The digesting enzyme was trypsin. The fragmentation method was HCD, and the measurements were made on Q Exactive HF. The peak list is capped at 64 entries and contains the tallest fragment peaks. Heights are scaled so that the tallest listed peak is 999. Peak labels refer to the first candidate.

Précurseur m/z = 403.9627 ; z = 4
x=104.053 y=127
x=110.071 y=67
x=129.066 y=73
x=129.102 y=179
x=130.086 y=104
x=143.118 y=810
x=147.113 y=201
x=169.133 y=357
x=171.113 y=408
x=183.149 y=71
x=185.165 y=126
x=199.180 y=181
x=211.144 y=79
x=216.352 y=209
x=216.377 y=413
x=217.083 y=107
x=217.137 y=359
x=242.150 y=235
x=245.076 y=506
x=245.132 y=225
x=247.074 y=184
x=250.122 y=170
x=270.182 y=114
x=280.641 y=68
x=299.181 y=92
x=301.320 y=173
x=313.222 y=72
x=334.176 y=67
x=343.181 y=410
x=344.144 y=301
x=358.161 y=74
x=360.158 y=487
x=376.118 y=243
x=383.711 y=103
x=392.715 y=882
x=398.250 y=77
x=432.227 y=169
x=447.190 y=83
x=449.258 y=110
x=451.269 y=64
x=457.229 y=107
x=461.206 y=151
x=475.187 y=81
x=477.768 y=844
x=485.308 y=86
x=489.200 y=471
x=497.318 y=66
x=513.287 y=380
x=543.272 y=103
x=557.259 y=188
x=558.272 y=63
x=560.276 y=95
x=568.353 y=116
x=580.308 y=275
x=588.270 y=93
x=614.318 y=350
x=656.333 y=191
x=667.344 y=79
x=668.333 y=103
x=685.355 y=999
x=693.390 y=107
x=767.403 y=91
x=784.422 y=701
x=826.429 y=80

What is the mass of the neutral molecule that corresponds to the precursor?
1611.822 Da, from (m/z − 1.00728) × 4.

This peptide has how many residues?
Peptide length = 15 residues.

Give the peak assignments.
y1 +K 147.113, y2 +C 250.122, y5 +ARH 614.318, y6 +A 685.355, y6++ 343.181, y7 +V 784.422, y7++ 392.715, y8++ +I 449.258, y9++ +G 477.768, y10++ +A 513.287, b2 +LM 245.132, b3 +D 360.158, b4 +E 489.200, b5 +V 588.270, y1-H2O 129.102, y1-NH3 130.086, y6-NH3 668.333, y7-NH3 767.403, a2 217.137, a4 461.206, a5 560.276, int AG 129.066, int VA-CO 143.118, int VA 171.113, int DE-CO 217.083, int AGI 242.150, int DE 245.076, int MD 247.074, int GIV 270.182, int AAR 299.181, int DEV 344.144, int MDE 376.118, int VAAR 398.250, int MDEV 475.187, imm M 104.053, imm H 110.071

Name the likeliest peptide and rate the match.
LMDEVAGIVAARHCK
Match probability: 0.99

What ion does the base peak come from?
m/z 685.355 is assigned as y6, that is, the last 6 residues (AARHCK), charge 1+.